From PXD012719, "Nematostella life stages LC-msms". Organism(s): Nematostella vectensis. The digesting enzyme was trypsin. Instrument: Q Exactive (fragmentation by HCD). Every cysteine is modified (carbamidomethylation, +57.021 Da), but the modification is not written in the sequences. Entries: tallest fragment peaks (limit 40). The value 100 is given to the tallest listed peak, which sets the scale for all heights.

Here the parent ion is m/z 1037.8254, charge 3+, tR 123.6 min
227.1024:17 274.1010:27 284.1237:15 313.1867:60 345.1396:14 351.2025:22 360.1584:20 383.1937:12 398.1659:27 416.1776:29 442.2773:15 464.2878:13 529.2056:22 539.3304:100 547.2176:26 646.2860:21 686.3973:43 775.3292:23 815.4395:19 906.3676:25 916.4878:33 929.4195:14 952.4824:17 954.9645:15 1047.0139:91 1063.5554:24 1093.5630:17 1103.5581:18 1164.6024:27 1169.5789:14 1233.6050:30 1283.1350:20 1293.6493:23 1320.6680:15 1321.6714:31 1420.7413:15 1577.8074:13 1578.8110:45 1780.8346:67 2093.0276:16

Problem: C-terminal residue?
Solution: Arginine, i.e. R.

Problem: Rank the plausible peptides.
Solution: TGDAAMVEMIPSKPMCVETFTEFPPLGR (99%)

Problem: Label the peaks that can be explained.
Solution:
mz,ion
442.2773,y(4)
539.3304,y(5)
686.3973,y(6)
815.4395,y(7)
916.4878,y(8)
1063.5554,y(9)
1164.6024,y(10)
1293.6493,y(11)
1780.8346,y(15)
954.9645,y(16)(2+)
2093.0276,y(18)
1047.0139,y(18)(2+)
1103.5581,y(19)(2+)
1233.6050,y(21)(2+)
1283.1350,y(22)(2+)
274.1010,b(3)
345.1396,b(4)
416.1776,b(5)
547.2176,b(6)
646.2860,b(7)
775.3292,b(8)
906.3676,b(9)
398.1659,b(5)-H2O
529.2056,b(6)-H2O
313.1867,int PSK
360.1584,int MVE